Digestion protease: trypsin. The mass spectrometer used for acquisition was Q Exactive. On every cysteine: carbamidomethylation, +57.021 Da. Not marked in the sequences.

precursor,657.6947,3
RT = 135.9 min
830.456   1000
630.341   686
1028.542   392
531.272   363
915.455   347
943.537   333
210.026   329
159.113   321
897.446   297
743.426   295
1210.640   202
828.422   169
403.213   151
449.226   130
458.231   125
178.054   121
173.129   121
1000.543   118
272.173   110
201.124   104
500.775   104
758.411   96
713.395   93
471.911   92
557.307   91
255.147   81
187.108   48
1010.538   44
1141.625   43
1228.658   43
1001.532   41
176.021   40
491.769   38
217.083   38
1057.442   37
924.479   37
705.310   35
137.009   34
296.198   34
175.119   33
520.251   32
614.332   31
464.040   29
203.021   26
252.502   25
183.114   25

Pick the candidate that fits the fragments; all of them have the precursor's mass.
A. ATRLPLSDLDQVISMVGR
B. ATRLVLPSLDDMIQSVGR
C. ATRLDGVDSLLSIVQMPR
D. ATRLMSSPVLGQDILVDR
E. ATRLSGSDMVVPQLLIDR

ATRLDGVDSLLSIVQMPR, listed as C. The counts of b and y ions that match are 2 for A, 2 for B, 17 for C, 2 for D and 1 for E.

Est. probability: 0.99
Assignments:
  175.119 y1
  272.173 y2
  403.213 y3
  531.272 y4
  630.341 y5
  743.426 y6
  830.456 y7
  943.537 y8
  557.307 b5
  614.332 b6
  713.395 b7
  828.422 b8
  915.455 b9
  458.231 b9(2+)
  1028.542 b10
  1141.625 b11
  1228.658 b12
  255.147 y2-NH3
  897.446 b9-H2O
  449.226 b9-H2O(2+)
  1010.538 b10-H2O
  1210.640 b12-H2O
  1000.543 a10
  173.129 int. SL-CO
  183.114 int. SL-H2O
  201.124 int. SL